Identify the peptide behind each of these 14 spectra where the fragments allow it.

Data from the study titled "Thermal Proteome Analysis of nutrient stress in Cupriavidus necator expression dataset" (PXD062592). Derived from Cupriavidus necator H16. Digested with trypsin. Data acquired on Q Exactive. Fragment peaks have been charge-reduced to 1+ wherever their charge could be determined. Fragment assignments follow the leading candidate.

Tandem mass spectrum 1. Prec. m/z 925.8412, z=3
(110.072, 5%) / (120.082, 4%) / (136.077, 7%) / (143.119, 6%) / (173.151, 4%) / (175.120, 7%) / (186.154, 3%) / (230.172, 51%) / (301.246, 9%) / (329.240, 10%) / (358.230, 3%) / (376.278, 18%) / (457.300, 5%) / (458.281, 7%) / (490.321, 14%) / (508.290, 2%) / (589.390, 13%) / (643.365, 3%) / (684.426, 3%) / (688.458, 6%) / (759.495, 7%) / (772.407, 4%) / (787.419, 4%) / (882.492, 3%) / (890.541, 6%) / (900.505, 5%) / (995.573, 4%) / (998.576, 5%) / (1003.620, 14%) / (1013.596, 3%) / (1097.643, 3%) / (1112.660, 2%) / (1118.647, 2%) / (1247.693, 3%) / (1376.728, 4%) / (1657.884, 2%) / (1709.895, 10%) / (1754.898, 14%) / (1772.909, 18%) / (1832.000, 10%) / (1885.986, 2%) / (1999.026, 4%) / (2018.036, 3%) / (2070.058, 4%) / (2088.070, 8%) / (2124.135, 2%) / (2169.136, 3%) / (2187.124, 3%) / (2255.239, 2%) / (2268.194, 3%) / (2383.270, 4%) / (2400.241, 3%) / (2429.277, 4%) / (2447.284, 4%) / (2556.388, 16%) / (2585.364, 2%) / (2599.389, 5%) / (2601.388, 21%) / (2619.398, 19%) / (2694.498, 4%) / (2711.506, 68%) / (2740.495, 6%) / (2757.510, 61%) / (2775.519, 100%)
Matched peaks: -
Peptide: no confident match

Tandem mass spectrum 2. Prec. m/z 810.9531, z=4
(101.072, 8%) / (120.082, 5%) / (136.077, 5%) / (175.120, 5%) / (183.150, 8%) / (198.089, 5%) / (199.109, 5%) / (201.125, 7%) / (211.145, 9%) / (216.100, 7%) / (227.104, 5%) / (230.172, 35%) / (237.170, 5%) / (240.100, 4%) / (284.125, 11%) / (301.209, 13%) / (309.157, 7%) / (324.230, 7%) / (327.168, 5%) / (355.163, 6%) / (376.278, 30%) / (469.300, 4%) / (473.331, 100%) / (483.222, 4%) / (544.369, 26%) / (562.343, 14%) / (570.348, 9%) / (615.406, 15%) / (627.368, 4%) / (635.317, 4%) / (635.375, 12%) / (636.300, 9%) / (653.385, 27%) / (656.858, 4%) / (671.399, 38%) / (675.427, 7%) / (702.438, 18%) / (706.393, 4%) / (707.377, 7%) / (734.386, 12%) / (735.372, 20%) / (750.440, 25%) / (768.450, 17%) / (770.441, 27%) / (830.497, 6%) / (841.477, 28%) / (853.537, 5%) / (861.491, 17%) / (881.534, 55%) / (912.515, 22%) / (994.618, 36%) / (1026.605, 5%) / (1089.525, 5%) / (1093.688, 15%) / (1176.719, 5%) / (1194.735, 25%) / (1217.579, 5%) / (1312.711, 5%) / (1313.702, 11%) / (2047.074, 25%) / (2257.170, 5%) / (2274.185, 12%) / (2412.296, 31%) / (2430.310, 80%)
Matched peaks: -
Peptide: no confident match

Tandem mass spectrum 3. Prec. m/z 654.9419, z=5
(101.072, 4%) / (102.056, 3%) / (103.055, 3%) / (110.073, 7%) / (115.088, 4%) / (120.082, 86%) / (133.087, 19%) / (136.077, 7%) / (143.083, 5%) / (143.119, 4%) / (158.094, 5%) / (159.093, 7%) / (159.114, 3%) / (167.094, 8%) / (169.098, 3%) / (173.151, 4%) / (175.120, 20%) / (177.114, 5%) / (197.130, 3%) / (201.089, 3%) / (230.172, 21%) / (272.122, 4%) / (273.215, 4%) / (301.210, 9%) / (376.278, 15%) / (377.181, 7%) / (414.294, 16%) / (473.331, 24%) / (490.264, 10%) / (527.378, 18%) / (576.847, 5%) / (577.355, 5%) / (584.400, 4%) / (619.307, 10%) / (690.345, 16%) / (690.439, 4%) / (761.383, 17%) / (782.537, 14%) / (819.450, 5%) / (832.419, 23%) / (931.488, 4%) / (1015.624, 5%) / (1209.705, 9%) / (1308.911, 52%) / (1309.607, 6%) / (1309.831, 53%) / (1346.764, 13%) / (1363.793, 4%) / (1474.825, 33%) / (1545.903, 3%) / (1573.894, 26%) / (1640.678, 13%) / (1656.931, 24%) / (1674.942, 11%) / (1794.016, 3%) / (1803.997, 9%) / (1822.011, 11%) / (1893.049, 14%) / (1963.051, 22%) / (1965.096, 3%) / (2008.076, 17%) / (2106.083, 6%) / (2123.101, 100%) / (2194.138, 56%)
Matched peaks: -
Peptide: no peptide assigned

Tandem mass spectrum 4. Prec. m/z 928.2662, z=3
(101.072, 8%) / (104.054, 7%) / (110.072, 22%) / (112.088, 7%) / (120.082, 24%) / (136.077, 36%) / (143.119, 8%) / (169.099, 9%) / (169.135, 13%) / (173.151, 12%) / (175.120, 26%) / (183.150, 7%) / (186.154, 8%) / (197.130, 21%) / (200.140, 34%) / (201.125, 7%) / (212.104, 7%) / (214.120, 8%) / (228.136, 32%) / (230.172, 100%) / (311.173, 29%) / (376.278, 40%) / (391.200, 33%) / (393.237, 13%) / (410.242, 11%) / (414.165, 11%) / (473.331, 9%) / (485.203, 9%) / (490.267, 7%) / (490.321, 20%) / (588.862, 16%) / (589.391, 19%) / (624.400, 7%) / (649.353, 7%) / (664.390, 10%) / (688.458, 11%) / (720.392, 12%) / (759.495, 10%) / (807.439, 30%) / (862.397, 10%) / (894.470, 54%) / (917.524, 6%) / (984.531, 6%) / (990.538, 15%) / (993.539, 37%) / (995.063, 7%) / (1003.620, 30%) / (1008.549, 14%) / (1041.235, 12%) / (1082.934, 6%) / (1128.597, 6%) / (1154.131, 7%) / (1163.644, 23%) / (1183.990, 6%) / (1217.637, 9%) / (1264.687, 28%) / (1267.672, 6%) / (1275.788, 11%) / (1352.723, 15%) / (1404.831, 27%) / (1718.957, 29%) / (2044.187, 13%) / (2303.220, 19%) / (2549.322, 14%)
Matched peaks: -
Peptide: no reliable match

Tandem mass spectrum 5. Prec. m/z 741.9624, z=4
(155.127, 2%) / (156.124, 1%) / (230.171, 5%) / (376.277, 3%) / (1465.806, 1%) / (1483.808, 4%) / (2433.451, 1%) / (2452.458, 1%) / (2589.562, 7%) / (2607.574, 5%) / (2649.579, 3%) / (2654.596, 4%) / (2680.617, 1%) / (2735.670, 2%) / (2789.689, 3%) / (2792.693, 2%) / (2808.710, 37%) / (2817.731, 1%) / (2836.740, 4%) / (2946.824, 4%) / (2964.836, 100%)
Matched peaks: -
Peptide: no peptide assigned

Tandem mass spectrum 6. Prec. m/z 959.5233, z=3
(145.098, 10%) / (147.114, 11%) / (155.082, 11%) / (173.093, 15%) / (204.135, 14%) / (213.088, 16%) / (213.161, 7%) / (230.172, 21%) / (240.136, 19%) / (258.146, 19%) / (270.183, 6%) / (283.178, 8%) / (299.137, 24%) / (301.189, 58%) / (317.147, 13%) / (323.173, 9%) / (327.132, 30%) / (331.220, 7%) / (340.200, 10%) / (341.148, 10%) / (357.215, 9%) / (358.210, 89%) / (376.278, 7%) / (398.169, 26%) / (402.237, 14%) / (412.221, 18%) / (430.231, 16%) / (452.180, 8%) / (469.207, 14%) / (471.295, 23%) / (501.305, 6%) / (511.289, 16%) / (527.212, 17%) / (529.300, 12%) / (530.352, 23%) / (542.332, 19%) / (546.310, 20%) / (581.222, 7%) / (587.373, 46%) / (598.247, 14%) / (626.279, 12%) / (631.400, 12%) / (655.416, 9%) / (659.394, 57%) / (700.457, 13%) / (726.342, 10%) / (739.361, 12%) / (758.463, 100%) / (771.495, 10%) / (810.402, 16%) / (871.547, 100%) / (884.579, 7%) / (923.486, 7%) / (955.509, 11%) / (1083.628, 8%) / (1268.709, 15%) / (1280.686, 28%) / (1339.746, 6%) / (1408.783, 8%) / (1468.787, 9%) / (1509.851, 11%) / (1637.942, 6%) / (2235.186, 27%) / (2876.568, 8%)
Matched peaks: -
Peptide: not identified

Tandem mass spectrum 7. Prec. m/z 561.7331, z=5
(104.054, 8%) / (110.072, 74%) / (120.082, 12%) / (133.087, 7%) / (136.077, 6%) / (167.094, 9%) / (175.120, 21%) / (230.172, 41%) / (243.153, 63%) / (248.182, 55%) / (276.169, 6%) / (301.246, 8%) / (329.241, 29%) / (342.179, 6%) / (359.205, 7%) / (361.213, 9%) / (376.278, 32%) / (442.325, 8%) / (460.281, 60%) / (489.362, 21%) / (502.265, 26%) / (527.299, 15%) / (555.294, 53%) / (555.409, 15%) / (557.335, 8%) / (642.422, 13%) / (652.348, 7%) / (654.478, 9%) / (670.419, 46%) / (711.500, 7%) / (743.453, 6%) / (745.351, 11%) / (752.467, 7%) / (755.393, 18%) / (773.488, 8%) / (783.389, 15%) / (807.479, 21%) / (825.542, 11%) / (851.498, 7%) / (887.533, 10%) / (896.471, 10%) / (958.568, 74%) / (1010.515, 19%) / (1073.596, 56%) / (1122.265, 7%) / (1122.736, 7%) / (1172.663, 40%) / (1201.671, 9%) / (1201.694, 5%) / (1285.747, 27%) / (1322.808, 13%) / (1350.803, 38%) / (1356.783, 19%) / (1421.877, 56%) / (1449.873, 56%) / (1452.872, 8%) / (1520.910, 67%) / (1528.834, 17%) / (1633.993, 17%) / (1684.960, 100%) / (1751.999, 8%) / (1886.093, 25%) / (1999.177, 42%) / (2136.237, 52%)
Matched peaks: -
Peptide: not identified

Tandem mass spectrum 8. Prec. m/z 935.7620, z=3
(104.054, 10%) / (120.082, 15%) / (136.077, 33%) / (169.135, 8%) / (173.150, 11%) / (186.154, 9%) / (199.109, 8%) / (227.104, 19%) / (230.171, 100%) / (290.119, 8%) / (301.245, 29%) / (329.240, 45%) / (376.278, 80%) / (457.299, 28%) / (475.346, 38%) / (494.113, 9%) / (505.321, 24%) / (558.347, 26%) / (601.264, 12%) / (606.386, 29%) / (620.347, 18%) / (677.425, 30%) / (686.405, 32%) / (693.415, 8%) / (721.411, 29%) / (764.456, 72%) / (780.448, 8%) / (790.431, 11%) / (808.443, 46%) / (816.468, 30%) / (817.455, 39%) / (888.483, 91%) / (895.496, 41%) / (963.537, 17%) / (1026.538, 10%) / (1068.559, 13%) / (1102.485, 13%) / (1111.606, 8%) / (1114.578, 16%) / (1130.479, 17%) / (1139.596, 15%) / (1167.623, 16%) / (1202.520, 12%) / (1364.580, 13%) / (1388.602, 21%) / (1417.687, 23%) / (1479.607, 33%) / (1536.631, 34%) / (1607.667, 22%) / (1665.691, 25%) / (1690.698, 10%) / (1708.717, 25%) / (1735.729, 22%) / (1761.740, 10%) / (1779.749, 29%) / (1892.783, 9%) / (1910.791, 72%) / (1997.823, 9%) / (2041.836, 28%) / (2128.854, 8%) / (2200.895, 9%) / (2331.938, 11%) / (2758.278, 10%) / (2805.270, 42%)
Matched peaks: -
Peptide: no confident match

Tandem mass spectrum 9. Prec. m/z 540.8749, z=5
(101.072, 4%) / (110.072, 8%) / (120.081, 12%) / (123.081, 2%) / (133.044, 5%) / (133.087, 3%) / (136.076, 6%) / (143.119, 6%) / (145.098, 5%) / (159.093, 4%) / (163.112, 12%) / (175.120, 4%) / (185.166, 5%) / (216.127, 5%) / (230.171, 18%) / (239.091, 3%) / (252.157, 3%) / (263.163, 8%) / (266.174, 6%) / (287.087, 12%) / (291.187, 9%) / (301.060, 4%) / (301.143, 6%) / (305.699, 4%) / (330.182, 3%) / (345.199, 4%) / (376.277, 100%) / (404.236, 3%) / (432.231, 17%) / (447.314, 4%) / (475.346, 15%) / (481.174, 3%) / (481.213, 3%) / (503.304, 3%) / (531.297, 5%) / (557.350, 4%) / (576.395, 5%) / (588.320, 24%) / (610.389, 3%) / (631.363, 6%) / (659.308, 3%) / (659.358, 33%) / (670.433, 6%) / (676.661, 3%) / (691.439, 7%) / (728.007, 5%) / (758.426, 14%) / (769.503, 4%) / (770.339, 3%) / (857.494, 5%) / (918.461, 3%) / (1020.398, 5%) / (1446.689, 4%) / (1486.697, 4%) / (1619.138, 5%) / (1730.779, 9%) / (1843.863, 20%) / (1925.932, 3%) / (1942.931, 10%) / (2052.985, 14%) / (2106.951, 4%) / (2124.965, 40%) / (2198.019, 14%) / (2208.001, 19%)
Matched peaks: -
Peptide: no confident match

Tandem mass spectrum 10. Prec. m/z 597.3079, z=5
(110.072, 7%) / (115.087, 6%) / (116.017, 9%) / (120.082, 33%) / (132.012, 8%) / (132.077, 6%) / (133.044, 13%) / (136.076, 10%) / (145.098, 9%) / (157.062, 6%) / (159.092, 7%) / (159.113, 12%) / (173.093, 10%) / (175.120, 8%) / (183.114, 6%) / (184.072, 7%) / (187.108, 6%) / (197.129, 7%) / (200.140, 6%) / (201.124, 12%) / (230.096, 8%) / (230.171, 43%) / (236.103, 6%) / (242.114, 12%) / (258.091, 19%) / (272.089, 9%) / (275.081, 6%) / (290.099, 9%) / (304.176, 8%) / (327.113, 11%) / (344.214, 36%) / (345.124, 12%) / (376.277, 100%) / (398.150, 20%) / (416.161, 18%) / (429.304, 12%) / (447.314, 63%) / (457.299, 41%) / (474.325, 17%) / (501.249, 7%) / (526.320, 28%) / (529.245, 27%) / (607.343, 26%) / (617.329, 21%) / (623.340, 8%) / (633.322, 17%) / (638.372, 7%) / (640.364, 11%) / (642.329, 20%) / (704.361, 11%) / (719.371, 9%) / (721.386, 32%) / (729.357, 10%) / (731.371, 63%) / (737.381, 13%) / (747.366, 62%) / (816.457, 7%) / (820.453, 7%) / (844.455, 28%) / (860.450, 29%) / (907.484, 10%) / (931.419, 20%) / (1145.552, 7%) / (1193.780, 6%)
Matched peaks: -
Peptide: no peptide assigned

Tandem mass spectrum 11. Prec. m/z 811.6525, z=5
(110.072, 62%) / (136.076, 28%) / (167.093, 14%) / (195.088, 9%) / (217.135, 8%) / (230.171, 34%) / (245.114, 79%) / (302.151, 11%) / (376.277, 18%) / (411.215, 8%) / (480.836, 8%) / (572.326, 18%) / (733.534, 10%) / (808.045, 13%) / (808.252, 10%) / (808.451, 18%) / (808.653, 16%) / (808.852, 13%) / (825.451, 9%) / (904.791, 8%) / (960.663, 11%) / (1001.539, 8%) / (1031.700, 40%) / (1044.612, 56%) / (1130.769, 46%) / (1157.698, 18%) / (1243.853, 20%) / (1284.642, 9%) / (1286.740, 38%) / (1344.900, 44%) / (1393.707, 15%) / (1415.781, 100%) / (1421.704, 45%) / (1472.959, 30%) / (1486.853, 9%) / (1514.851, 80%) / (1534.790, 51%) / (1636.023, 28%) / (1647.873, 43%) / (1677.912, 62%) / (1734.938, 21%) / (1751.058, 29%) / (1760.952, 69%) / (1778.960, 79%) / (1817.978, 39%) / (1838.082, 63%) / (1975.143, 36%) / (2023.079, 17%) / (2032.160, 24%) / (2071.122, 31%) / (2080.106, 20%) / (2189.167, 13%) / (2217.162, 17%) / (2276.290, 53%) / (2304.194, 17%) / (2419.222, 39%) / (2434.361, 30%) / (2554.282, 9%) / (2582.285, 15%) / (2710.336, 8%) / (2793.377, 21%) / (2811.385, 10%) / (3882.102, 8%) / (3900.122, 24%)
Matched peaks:
| m/z | ion |
|---|---|
| 376.277 | y1 |
| 733.534 | y2 |
| 960.663 | y4 |
| 480.836 | y4 2+ |
| 1031.700 | y5 |
| 1130.769 | y6 |
| 1243.853 | y7 |
| 1344.900 | y8 |
| 1472.959 | y9 |
| 1636.023 | y10 |
| 1751.058 | y11 |
| 1838.082 | y12 |
| 1975.143 | y13 |
| 2032.160 | y14 |
| 2276.290 | y16 |
| 572.326 | b4 |
| 1044.612 | b6 |
| 1157.698 | b7 |
| 1286.740 | b8 |
| 1415.781 | b9 |
| 1514.851 | b10 |
| 1677.912 | b11 |
| 1778.960 | b12 |
| 2023.079 | b14 |
| 2080.106 | b15 |
| 2217.162 | b16 |
| 2304.194 | b17 |
| 2419.222 | b18 |
| 2582.285 | b19 |
| 2710.336 | b20 |
| 2811.385 | b21 |
| 1760.952 | b12-H2O |
| 2793.377 | b21-H2O |
| 1486.853 | a10 |
| 2189.167 | a16 |
| 2554.282 | a19 |
| 808.045 | parent-H2O 5+ |
| 808.252 | parent-NH3 5+ |
| 167.093 | internal GH-CO |
| 195.088 | internal GH |
| 302.151 | internal PFG |
| 110.072 | immonium H |
| 136.076 | immonium Y |
| 230.171 | whole tag |
| 808.451 | parent-NH3 5+ isotope |
| 808.653 | parent-NH3 5+ 2nd isotope |
| 808.852 | parent-NH3 5+ 3rd isotope |
Peptide: (+229.16)-GVADK(+229.16)DIEEVYTPFGHSDYQTIVANIK(+229.16)K(+229.16)
ID confidence: 0.99
PTMs: a TMT 6/10/11-plex tag on the N-terminus, a TMT 6/10/11-plex tag on K5, a TMT 6/10/11-plex tag on K27 and a TMT 6/10/11-plex tag on K28
Error: +0.7 ppm
Matched intensity: 76%

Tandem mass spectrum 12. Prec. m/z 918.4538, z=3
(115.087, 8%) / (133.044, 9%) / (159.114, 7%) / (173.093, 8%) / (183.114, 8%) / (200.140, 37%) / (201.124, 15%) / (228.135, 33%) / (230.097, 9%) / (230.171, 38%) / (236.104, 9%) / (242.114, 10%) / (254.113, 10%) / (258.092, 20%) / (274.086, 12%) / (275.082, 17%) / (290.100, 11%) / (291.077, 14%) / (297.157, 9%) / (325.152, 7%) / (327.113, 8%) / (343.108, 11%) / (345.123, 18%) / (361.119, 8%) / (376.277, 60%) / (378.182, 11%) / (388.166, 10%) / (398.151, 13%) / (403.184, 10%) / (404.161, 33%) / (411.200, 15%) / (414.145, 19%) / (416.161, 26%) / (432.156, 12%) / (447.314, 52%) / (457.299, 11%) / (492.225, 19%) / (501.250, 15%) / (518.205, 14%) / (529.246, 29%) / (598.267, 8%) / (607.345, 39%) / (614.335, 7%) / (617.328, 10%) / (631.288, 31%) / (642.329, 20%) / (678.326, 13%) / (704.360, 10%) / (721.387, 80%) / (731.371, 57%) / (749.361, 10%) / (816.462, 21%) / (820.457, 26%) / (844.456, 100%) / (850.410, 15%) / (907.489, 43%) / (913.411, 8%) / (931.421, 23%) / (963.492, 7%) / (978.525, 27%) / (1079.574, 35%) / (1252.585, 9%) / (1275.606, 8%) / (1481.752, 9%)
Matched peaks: -
Peptide: no peptide assigned

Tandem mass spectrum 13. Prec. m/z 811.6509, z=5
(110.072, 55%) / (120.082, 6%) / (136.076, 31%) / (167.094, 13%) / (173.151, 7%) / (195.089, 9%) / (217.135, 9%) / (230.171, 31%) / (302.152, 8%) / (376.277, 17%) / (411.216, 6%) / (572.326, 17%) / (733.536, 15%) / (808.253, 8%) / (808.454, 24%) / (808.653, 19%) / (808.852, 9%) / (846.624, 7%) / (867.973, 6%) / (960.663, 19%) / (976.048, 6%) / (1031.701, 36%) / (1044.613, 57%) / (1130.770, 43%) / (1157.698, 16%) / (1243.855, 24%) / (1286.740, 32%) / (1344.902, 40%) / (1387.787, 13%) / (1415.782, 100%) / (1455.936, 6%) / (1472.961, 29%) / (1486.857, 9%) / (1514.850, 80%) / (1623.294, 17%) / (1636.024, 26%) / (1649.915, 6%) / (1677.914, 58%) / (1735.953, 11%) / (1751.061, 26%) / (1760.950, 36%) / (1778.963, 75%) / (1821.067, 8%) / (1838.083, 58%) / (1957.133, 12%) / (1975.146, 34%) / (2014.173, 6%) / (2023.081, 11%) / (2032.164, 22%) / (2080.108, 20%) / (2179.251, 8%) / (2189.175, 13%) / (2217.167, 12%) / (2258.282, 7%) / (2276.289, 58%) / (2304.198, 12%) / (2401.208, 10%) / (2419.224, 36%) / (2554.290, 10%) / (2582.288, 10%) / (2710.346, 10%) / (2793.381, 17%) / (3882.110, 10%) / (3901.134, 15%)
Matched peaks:
| m/z | ion |
|---|---|
| 376.277 | y1 |
| 733.536 | y2 |
| 846.624 | y3 |
| 960.663 | y4 |
| 1031.701 | y5 |
| 1130.770 | y6 |
| 1243.855 | y7 |
| 1344.902 | y8 |
| 1472.961 | y9 |
| 1636.024 | y10 |
| 1751.061 | y11 |
| 1838.083 | y12 |
| 1975.146 | y13 |
| 2032.164 | y14 |
| 2179.251 | y15 |
| 2276.289 | y16 |
| 572.326 | b4 |
| 1044.613 | b6 |
| 1157.698 | b7 |
| 1286.740 | b8 |
| 1415.782 | b9 |
| 1514.850 | b10 |
| 1677.914 | b11 |
| 1778.963 | b12 |
| 2023.081 | b14 |
| 2080.108 | b15 |
| 2217.167 | b16 |
| 2304.198 | b17 |
| 2419.224 | b18 |
| 2582.288 | b19 |
| 2710.346 | b20 |
| 1455.936 | y9-NH3 |
| 1821.067 | y12-NH3 |
| 1957.133 | y13-H2O |
| 2258.282 | y16-H2O |
| 1760.950 | b12-H2O |
| 2401.208 | b18-H2O |
| 2793.381 | b21-H2O |
| 1387.787 | a9 |
| 1486.857 | a10 |
| 1649.915 | a11 |
| 2189.175 | a16 |
| 2554.290 | a19 |
| 808.253 | parent-NH3 5+ |
| 167.094 | internal GH-CO |
| 195.089 | internal GH |
| 302.152 | internal PFG |
| 110.072 | immonium H |
| 120.082 | immonium F |
| 136.076 | immonium Y |
| 230.171 | whole tag |
| 808.454 | parent-NH3 5+ isotope |
| 808.653 | parent-NH3 5+ 2nd isotope |
| 808.852 | parent-NH3 5+ 3rd isotope |
Peptide: (+229.16)-GVADK(+229.16)DIEEVYTPFGHSDYQTIVANIK(+229.16)K(+229.16)
ID confidence: 0.99
PTMs: a TMT 6/10/11-plex tag on the N-terminus, a TMT 6/10/11-plex tag on K5, a TMT 6/10/11-plex tag on K27 and a TMT 6/10/11-plex tag on K28
Error: -1.3 ppm
Matched intensity: 94%

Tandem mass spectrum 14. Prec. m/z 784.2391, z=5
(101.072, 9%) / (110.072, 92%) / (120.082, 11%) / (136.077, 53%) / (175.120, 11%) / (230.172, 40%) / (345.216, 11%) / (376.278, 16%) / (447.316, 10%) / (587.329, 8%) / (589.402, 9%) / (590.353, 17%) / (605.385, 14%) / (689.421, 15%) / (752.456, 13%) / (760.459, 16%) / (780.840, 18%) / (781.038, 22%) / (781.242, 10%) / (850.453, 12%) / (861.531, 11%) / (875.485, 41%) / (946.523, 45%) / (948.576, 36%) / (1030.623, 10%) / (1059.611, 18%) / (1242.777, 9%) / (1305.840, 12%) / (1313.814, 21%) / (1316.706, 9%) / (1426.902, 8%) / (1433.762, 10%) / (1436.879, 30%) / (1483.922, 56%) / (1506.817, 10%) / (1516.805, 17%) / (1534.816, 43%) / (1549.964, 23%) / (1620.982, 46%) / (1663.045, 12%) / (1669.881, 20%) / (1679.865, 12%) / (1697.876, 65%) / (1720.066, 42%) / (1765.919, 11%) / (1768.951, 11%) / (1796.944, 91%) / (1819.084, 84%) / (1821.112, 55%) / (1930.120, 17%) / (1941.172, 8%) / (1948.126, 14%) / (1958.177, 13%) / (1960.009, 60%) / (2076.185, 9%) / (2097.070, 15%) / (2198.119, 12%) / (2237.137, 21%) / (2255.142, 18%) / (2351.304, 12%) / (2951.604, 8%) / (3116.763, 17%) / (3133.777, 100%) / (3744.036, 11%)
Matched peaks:
| m/z | ion |
|---|---|
| 376.278 | y1 |
| 447.316 | y2 |
| 605.385 | y4 |
| 752.456 | y5 |
| 948.576 | y7 |
| 1305.840 | y8 |
| 1436.879 | y9 |
| 1549.964 | y10 |
| 1663.045 | y11 |
| 1720.066 | y12 |
| 1821.112 | y13 |
| 1958.177 | y14 |
| 587.329 | b3 |
| 1433.762 | b10 |
| 1534.816 | b11 |
| 1697.876 | b12 |
| 1796.944 | b13 |
| 1960.009 | b14 |
| 2097.070 | b15 |
| 2198.119 | b16 |
| 2255.142 | b17 |
| 1516.805 | b11-H2O |
| 1679.865 | b12-H2O |
| 2237.137 | b17-H2O |
| 2951.604 | b21-H2O |
| 1506.817 | a11 |
| 1669.881 | a12 |
| 1768.951 | a13 |
| 780.840 | parent-NH3 5+ |
| 101.072 | immonium Q |
| 110.072 | immonium H |
| 120.082 | immonium F |
| 136.077 | immonium Y |
| 230.172 | whole tag |
| 781.038 | parent-NH3 5+ isotope |
| 781.242 | parent-NH3 5+ 2nd isotope |
Peptide: (+229.16)-DLEAYRQQLSTYVYHTGLIMK(+229.16)PVFSAAK(+229.16)
ID confidence: 0.99
PTMs: a TMT 6/10/11-plex tag on the N-terminus, a TMT 6/10/11-plex tag on K21 and a TMT 6/10/11-plex tag on K28
Error: +1.6 ppm
Matched intensity: 59%
Source protein: Malic enzyme (NADP) (maeB, Q0KCX7)